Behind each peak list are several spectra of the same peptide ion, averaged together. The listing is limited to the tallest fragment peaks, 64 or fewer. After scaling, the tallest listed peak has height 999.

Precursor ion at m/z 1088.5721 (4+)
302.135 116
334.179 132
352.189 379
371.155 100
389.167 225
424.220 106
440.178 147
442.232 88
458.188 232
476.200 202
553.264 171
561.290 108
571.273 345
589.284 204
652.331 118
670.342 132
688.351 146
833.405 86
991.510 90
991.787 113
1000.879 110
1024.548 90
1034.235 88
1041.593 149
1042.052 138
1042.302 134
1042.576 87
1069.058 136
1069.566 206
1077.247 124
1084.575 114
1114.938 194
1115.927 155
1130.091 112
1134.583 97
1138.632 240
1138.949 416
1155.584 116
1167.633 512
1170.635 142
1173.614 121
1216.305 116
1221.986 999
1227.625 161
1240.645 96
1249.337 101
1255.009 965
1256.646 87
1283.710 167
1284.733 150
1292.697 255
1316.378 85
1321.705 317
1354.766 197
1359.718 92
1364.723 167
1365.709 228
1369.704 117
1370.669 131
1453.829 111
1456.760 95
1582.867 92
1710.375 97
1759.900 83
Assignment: STAESIVYSALETLAQRSGKSELEAFEVALENVRPTVEVK, probable
Formula: C190H312N50O66
Theoretical neutral mass: 4350.2595 Da
Intensity explained: 63%
Cleavages seen: 17 of 39
Taxon: Escherichia coli
Ion assignments:
1041.593  y9
1170.635  y10
1283.710  y11
1354.766  y12
1453.829  y13
1582.867  y14
1130.091  y20++
1034.235  y28+++
1077.247  y29+++
1114.938  y30+++
1138.632  y31+++
1167.633  y32+++
1221.986  y33+++
1255.009  y34+++
1292.697  y35+++
1321.705  y36+++
1364.723  y37+++
389.167  b4
476.200  b5
589.284  b6
688.351  b7
371.155  b4-H2O
458.188  b5-H2O
571.273  b6-H2O
670.342  b7-H2O
833.405  b8-H2O
561.290  a6
302.135  int. TAE
1138.949  y31+++ iso1
1284.733  y11 iso1

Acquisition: This one is from Escherichia coli. Method used for fragmentation: HCD.